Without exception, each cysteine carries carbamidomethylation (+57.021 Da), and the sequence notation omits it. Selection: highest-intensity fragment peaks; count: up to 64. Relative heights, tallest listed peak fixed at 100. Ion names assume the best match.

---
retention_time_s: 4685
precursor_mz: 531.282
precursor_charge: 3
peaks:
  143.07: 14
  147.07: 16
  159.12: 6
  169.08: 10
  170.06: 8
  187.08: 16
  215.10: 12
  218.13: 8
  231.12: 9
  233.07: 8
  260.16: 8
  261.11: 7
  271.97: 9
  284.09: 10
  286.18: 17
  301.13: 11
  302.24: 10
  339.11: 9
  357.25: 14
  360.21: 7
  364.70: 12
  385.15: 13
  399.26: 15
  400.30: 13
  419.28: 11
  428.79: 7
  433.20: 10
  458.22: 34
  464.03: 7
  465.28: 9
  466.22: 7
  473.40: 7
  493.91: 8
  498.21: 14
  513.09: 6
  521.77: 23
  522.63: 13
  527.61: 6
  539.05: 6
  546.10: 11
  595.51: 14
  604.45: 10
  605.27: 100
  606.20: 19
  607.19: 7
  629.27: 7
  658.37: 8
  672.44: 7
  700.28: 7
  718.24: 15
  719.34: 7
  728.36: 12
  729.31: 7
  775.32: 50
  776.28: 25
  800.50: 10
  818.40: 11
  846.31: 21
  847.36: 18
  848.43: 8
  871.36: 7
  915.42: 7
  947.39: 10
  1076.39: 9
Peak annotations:
| m/z | ion |
|---|---|
| 147.07 | y1 |
| 218.13 | y2 |
| 419.28 | y4 |
| 605.27 | y6 |
| 718.24 | y7 |
| 775.32 | y8 |
| 846.31 | y9 |
| 947.39 | y10 |
| 604.45 | y12^2+ |
| 215.10 | b2 |
| 271.97 | b3 |
| 385.15 | b4 |
| 498.21 | b5 |
| 700.28 | y7-H2O |
| 465.28 | y10-H2O^2+ |
| 728.36 | b7-H2O |
| 428.79 | b9-H2O^2+ |
| 187.08 | a2 |
| 606.20 | y6 isotope |
| 719.34 | y7 isotope |
| 776.28 | y8 isotope |
Sequences that fit:
1. VDGIIFTAGLGENSAK (prob. 99%)
PTMs: none | Formula: C70H114N18O24 | Bonds covered: 12 of 15 | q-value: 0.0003 | Protein: Acetate kinase (ackA, D6GU68) | Residues: 323-338 | Observed mass: 1590.824 Da | Residues whose order the peaks leave open: V1-D2, G11-E12, N13-S14

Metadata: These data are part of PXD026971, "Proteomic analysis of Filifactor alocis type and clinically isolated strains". The sample was prepared from Filifactor alocis. Sample conditions: material: cells; medium: fastidious anaerobe agar; time: 3 days; extract: tryptic digest (PreOmics iST). Proteins were proteolysed with trypsin. Spectra from Orbitrap Fusion, fragmentation method HCD. Fragment tolerance: 0.5 m/z.